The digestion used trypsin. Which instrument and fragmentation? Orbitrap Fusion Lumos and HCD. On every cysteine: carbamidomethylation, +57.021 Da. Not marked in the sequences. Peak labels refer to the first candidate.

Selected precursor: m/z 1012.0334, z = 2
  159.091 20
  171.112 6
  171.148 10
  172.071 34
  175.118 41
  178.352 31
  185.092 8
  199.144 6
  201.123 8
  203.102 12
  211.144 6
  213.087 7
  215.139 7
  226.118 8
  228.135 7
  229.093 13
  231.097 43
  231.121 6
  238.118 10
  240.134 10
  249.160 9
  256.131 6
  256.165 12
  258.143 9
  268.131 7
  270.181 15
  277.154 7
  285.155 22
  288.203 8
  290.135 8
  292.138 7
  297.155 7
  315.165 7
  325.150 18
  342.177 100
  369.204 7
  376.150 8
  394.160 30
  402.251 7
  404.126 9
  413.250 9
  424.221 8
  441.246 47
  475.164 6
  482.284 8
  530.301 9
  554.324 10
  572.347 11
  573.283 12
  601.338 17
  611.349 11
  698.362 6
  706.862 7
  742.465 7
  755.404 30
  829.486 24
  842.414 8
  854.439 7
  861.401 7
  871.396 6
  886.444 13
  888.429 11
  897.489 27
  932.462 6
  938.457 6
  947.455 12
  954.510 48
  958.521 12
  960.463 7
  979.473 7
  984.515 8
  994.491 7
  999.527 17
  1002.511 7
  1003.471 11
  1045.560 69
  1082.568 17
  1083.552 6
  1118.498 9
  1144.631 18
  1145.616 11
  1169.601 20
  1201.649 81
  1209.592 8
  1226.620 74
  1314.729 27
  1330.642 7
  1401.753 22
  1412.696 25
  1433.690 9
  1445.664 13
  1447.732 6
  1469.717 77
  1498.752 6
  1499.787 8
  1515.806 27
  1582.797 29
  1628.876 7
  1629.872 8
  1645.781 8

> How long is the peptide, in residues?
19 residues.

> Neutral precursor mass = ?
Using (m/z − 1.00728) × 2, the mass is 2022.052 Da.

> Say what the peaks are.
175.118 is y1 +R | 288.203 is y2 +L | 530.301 is y4 +QN | 601.338 is y5 +A | 897.489 is y8 +PAQ | 954.510 is y9 +G | 1082.568 is y10 +Q | 1169.601 is y11 +S | 1226.620 is y12 +G | 1412.696 is y13 +W | 706.862 is y13²⁺ | 1469.717 is y14 +G | 1582.797 is y15 +I | 172.071 is b1 +(+43.01)-Q | 285.155 is b2 +I | 342.177 is b3 +G | 441.246 is b4 +V | 554.324 is b5 +I | 611.349 is b6 +G | 1209.592 is y12-NH3 | 268.131 is b2-NH3 | 325.150 is b3-NH3 | 424.221 is b4-NH3 | 413.250 is a4 | 171.112 is internal IG | 226.118 is internal GPA | 228.135 is internal NL | 270.181 is internal IGV | 297.155 is internal PAQ | 159.091 is Imm-W

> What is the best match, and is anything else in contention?
(+43.01)-QIGVIGWGSQGPAQAQNLR (good, 90%)

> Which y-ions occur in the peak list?
y1, y2, y4, y5, y8, y9, y10, y11, y12, y13, y14 and y15.

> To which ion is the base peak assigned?
The identity of the m/z 342.177 peak is b3: the first 3 residues (QIG), charge 1+.

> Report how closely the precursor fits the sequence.
With a calculated m/z of 1012.0270, the error comes to +6.3 ppm.

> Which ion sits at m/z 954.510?
That peak, m/z 954.510, is y9: the last 9 residues (GPAQAQNLR), charge 1+.